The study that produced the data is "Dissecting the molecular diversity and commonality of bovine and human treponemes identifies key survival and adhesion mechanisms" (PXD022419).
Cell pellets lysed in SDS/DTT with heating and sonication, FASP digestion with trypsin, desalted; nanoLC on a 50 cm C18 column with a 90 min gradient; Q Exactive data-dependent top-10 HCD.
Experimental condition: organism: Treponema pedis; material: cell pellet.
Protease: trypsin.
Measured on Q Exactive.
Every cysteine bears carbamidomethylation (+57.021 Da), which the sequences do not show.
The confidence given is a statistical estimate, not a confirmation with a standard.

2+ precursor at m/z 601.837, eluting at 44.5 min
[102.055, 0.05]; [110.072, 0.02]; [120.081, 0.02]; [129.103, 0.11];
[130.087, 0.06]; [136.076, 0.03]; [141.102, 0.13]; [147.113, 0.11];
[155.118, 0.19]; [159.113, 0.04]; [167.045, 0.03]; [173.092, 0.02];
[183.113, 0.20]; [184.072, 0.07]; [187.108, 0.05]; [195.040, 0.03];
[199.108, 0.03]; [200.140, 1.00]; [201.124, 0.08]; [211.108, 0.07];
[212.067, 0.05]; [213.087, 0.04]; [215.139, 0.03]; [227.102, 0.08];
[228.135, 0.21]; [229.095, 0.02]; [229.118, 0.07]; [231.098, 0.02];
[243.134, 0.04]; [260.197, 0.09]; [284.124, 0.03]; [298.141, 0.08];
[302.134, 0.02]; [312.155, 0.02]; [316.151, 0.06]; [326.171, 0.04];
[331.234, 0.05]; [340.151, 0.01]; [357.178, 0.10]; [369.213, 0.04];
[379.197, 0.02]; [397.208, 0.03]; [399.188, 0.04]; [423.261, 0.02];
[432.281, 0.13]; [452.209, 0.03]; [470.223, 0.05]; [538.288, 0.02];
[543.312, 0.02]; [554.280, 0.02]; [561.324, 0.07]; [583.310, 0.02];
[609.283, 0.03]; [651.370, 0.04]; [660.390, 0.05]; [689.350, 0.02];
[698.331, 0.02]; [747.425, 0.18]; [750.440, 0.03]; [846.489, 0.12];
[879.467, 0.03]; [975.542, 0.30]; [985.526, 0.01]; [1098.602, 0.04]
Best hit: NIEVSVETALK 99%
Modified residues: none
Formula: C52H91N13O19
Monoisotopic mass: 1201.6554 Da
Matched intensity: 69%
Bonds covered: 9 of 10
Source protein: Trypsin domain-containing protein (TPE_2799, S6A5D3)
Order not shown by the fragments: N1-I2
Fragment assignments:
imm(E): 102.055
y1-H2O: 129.103
y1-NH3: 130.087
y1: 147.113
int(VS-CO): 159.113
int(TA): 173.092
int(VS): 187.108
a2: 200.140
int(EV-CO): 201.124
b2-NH3: 211.108
int(ET-H2O): 213.087
int(IE-CO): 215.139
b2: 228.135
int(EV): 229.118
int(ET): 231.098
int(IE): 243.134
y2: 260.197
int(ETA-H2O): 284.124
int(EVS-H2O): 298.141
int(ETA): 302.134
int(EVS): 316.151
y3: 331.234
b3-NH3: 340.151
b3: 357.178
y4: 432.281
y5-H2O: 543.312
y5: 561.324
y6: 660.390
y7: 747.425
y8: 846.489
y9: 975.542
Another precursor seems to contribute: NNPEVIDYLK, 2+, precursor 602.82. Ions: b2 229.095, y3 423.261, y4 538.288, y5 651.370, y6 750.440